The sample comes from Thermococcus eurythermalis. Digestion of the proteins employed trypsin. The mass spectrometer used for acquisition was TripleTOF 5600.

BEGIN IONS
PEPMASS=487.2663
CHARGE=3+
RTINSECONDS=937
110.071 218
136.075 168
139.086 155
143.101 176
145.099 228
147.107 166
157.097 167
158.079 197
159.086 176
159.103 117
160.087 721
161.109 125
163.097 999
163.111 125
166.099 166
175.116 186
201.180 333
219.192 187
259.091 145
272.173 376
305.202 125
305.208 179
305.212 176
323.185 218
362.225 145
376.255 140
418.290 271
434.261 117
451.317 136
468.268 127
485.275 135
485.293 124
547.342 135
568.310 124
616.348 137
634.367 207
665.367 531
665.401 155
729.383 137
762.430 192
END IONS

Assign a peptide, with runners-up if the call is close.
#1 (itraq8)-LESPPM(ox)NVPR (0.99)

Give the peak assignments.
ion	m/z
y1	175.116
y2	272.173
intact tag	305.212
b1	418.290
y4	485.275
b2	547.342
b3-18	616.348
b3	634.367
y6-64	665.367
y6	729.383

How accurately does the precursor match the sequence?
Computed m/z 487.2675, giving -2.5 ppm error.

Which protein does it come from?
Secretion system protein (TEU_02605, A0A097QS60), residues 1065 to 1074.

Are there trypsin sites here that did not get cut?
The peptide contains none.